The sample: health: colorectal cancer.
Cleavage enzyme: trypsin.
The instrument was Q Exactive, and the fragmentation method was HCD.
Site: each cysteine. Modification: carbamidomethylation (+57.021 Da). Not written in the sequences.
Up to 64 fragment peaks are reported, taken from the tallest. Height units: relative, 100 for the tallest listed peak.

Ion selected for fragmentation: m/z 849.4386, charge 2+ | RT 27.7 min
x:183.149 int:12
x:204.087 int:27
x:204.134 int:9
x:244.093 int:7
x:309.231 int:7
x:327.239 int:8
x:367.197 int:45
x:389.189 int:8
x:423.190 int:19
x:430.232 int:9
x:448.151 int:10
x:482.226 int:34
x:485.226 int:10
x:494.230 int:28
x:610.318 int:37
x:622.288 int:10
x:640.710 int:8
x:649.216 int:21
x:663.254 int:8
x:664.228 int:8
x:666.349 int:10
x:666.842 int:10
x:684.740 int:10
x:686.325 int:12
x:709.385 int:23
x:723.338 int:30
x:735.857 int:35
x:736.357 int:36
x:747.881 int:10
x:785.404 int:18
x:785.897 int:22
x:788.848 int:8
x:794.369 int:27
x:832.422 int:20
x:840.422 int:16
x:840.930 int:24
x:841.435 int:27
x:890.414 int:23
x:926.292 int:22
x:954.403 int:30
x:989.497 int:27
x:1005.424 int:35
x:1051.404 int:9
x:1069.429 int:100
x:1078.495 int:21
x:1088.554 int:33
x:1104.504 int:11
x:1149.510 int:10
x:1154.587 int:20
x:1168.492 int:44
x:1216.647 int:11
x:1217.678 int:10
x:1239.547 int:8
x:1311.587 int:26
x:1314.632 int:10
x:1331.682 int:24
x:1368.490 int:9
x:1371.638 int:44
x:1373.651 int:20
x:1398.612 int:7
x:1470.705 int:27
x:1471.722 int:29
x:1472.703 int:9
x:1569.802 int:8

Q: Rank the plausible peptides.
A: KVVGCSCVVVKDYGK (confidence 99%)

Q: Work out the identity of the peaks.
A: 367.197 [y(3)], 1371.638 [y(12)], 610.318 [y(5)], 736.357 [y(13)(2+) iso1], 735.857 [y(13)(2+)], 482.226 [y(4)], 1088.554 [b(10)], 841.435 [prec-NH3(2+) iso1], 1470.705 [y(13)], 989.497 [b(9)], 1331.682 [b(12)], 840.930 [prec-NH3(2+)], 709.385 [y(6)], 890.414 [b(8)], 1154.587 [y(10)], 785.404 [y(14)(2+)], 840.422 [prec-H2O(2+)], 686.325 [y(12)(2+)], 1216.647 [b(11)], 666.349 [b(12)(2+)], 747.881 [b(13)(2+)], 1314.632 [y(11)], 204.134 [y(2)], 327.239 [b(3)], 1569.802 [y(14)], 309.231 [b(3)-H2O]

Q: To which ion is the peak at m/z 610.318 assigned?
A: That's y(5) at m/z 610.318, in other words the last 5 residues (KDYGK), charge 1+.

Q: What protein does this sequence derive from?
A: Small ribosomal subunit protein eS12 (RPS12, P25398), residues 102 to 116.